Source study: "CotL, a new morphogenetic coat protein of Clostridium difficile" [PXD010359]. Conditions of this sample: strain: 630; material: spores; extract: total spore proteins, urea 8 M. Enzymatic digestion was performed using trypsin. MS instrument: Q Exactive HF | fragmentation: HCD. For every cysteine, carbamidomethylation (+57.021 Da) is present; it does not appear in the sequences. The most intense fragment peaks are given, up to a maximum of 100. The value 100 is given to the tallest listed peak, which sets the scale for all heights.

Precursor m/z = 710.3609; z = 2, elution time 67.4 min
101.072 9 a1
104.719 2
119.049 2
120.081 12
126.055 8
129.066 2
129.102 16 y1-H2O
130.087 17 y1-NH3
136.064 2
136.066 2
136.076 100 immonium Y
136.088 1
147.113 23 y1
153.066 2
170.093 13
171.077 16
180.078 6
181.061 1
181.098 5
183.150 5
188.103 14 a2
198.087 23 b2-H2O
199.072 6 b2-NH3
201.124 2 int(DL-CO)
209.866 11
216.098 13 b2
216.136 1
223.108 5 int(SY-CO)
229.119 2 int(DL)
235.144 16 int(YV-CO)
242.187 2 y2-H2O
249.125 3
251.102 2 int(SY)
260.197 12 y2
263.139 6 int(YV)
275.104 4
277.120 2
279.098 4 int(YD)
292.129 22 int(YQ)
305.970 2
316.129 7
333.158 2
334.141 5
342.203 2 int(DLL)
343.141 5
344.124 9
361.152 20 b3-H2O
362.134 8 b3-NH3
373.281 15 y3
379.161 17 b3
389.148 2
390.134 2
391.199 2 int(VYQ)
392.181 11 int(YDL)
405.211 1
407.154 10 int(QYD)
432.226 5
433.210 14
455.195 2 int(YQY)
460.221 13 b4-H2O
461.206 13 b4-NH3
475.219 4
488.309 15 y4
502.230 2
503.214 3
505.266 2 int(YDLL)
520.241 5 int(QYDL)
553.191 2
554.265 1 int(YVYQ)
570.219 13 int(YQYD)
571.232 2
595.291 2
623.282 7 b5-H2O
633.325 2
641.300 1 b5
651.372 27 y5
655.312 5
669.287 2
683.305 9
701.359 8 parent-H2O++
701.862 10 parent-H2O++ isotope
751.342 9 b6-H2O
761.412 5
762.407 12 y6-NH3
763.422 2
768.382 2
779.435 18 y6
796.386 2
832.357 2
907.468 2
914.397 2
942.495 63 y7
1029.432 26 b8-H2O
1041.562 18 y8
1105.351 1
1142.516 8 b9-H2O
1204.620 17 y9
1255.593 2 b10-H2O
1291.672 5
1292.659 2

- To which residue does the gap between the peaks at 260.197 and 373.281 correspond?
  The residue mass of leucine or isoleucine (L/I) is 113.084, which matches the gap of 113.084.

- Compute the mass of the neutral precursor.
  By the relation M = (m/z − 1.00728) × 2, M is 1418.707 Da.

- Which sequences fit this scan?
  QSYVYQYDLLK
Posterior probability: 99%